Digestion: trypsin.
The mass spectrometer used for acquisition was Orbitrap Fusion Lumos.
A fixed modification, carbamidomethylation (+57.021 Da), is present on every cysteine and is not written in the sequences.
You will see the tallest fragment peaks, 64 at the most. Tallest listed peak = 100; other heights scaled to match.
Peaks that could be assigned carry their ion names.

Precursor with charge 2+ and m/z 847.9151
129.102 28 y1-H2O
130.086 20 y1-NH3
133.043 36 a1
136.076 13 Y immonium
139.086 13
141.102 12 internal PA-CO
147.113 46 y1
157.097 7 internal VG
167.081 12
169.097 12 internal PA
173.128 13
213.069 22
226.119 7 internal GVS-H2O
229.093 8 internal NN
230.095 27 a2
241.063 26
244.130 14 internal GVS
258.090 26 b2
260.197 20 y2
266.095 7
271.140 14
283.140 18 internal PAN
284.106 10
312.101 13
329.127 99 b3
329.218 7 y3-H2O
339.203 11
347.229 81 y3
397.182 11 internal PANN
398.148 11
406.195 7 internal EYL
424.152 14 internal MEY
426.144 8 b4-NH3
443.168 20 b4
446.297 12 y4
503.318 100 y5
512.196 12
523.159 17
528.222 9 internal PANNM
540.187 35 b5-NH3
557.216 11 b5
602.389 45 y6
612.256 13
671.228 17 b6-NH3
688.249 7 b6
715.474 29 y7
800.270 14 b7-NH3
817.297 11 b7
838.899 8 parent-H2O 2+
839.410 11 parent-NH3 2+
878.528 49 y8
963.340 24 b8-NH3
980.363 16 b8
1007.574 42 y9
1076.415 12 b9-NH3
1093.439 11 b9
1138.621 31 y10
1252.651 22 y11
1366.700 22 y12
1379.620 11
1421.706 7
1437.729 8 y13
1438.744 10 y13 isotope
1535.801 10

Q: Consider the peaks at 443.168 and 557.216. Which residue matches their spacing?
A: The peaks are 114.048 apart, matching asparagine (N) with residue mass 114.043.

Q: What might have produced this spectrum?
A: CPANNMEYLVGVSIK
P(correct): 99%
Could also be: none

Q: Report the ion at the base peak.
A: Assignment for m/z 503.318: y5, i.e. the last 5 residues (GVSIK), charge 1+.